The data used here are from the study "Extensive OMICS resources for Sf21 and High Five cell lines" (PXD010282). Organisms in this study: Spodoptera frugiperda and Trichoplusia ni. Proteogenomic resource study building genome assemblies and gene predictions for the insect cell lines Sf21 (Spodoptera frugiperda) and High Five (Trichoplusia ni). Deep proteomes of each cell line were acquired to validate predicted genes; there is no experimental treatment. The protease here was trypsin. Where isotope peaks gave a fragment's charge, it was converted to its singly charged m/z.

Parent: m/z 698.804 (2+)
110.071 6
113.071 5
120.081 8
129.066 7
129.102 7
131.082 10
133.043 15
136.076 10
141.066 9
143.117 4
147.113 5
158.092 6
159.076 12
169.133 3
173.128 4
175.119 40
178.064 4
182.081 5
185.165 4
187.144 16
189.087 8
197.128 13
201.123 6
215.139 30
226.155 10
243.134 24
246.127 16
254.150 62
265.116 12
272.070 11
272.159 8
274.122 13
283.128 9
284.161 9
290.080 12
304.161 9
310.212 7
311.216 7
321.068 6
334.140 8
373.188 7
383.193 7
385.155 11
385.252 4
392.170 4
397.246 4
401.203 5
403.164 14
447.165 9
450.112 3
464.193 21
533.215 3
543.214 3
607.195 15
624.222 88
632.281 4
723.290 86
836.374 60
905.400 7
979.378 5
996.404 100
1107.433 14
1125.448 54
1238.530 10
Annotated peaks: 131.082 = a2, 133.043 = Imm-C(cam), 141.066 = b2-H2O, 158.092 = y1-NH3, 159.076 = b2, 175.119 = y1, 187.144 = internal-TL-CO, 197.128 = internal-TL-H2O, 215.139 = internal-TL, 243.134 = internal-LE, 246.127 = internal-C[Carbamidomethyl]L-CO, 254.150 = b3-H2O, 272.070 = internal-EC[Carbamidomethyl]-H2O, 272.159 = b3, 274.122 = internal-C[Carbamidomethyl]L, 290.080 = internal-EC[Carbamidomethyl], 304.161 = y2, 321.068 = internal-C[Carbamidomethyl]C[Carbamidomethyl], 373.188 = internal-C[Carbamidomethyl]LV, 383.193 = b4-H2O, 385.155 = internal-LEC[Carbamidomethyl]-H2O, 401.203 = b4, 403.164 = internal-LEC[Carbamidomethyl], 447.165 = y3-NH3, 450.112 = internal-C[Carbamidomethyl]C[Carbamidomethyl]E, 464.193 = y3, 607.195 = y4-NH3, 624.222 = y4, 723.290 = y5, 836.374 = y6, 979.378 = y7-NH3, 996.404 = y7, 1107.433 = y8-H2O, 1125.448 = y8, 1238.530 = y9
Proposed sequence: GTLEC[Carbamidomethyl]LVC[Carbamidomethyl]C[Carbamidomethyl]ER
Estimated confidence: 99%
Other possibilities: none close
Formula: C54H93N17O20S3
Monoisotopic mass: 1395.5945 Da
Bonds covered: 9 of 10
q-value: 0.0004
Measured neutral mass: 1395.593 Da
Order not fixed by the main ion series: G1-T2